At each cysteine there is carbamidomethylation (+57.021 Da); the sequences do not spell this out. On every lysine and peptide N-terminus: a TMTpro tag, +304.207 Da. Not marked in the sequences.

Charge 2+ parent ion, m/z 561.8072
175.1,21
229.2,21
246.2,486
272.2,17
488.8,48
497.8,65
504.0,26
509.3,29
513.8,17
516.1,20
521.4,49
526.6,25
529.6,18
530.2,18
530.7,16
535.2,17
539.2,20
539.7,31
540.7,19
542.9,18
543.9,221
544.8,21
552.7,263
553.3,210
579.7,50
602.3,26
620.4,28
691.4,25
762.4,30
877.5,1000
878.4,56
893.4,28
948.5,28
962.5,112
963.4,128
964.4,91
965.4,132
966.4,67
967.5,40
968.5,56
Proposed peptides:
#1 SEVAADAR (99%)
Mods: only the fixed ones | Formula: C40[13C]7H80N12[15N]2O17 | Theoretical neutral mass: 1121.6001 Da | Mass error: -0.3 ppm | Share of listed intensity explained: 56% | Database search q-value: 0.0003 | Source protein: Alpha-glucosidase (KY5_1123, A0A291Q332) | Taxon: Streptomyces formicae | Precursor neutral mass: 1121.600 Da | Residues whose order the peaks leave open: S1-E2
Peaks accounted for: 175.1 y1+, 246.2 y2+, 521.4 b2+, 620.4 b3+, 691.4 b4+, 762.4 b5+, 877.5 b6+, 948.5 b7+, 229.2 y2-NH3+, 552.7 precursor-H2O++, 878.4 b6+ iso1

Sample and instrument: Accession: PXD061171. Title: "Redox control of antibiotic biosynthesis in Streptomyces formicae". Taxon: Streptomyces formicae. Recorded for this sample: material: whole-cell biomass; medium: SFM agar; time: 5 days growth. The digest was prepared with trypsin. How were the spectra acquired? On Orbitrap Eclipse, using CID. Fragment masses are of low resolution, good to about 0.5 m/z.